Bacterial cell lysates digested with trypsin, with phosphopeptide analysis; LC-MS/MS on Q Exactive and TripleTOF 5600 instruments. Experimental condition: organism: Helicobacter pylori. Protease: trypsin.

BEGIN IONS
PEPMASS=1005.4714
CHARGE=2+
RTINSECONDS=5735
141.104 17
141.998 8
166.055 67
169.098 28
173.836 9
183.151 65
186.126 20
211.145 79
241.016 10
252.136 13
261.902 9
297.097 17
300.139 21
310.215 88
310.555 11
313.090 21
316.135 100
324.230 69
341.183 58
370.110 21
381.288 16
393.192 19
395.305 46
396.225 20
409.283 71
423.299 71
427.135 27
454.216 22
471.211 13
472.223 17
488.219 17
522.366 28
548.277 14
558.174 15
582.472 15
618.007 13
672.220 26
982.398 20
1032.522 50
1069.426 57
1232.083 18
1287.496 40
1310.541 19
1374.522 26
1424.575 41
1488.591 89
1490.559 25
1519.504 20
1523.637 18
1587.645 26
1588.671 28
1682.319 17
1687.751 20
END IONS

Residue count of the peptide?
A total of 19 residues.

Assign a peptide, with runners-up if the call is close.
* IPIVVNSSMSGSSNEDM(+15.99)AR	near certain

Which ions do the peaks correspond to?
m/z 1488.591: y14
m/z 310.215: int(PIV)
m/z 211.145: b2
m/z 423.299: b4
m/z 409.283: int(PIVV)
m/z 324.230: b3
m/z 183.151: a2
m/z 1069.426: y10
m/z 395.305: a4
m/z 1424.575: y14-CH4SO
m/z 1287.496: y12
m/z 522.366: b5
m/z 1374.522: y13
m/z 1587.645: y15
m/z 982.398: y9
m/z 393.192: y3
m/z 1310.541: y13-CH4SO
m/z 1523.637: y15-CH4SO

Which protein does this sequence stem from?
Chemotaxis protein CheV1 (cheV1, O24864, Helicobacter pylori), residues 276 to 294.

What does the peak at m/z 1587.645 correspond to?
Assignment for m/z 1587.645: y15, i.e. the last 15 residues (VNSSMSGSSNEDMAR), charge 1+.

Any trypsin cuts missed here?
No site was missed.

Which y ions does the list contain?
y3, y9, y10, y12, y13, y14 and y15.